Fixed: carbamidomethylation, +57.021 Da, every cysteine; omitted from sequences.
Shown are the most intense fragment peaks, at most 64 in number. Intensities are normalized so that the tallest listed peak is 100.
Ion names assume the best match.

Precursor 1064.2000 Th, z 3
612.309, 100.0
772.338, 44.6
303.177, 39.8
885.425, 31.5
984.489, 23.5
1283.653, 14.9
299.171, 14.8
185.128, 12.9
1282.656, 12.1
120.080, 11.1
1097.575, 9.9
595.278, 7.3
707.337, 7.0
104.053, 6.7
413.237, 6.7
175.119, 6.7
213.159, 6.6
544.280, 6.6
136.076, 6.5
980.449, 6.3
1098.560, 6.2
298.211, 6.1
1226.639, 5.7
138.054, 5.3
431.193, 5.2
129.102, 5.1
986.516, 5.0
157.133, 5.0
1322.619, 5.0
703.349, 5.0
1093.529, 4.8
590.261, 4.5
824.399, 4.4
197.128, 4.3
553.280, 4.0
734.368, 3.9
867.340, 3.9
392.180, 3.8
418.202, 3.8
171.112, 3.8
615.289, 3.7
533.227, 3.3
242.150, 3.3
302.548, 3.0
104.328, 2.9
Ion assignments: 104.053 is imm M, 136.076 is imm Y, 157.133 is a2, 171.112 is GI internal, 175.119 is y1, 185.128 is b2, 213.159 is LV internal, 242.150 is QL internal, 298.211 is b3, 299.171 is IGQ internal, 303.177 is y2, 413.237 is b4, 418.202 is y3, 431.193 is EMIG internal, 544.280 is b5, 595.278 is y5-NH3, 612.309 is y5, 707.337 is b6, 772.338 is y6, 885.425 is y7, 980.449 is b9, 984.489 is y8, 1093.529 is b10, 1097.575 is y9, 1282.656 is y11, 1283.653 is y11 iso1
Suggested sequence: ALIDMYSEGILDLTEMIGQLVLCPPDQR - firm
Molecular formula: C139H228N34O45S3 | Explained intensity: 81% | Cleavages seen: 16 of 27 | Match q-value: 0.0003 | Measured neutral mass: 3189.578 Da | Order not shown by the fragments: A1-L2, S7-G9, L11-I17, G18-Q19

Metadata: Sampled organism(s): Mus musculus. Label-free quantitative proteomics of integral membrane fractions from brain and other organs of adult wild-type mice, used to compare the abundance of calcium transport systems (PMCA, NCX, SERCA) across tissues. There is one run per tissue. Sample details: genotype: wild type; material: intestine; extract: integral membrane fraction (carbonate-extracted); time: adult. The protein sample was treated with trypsin for digestion.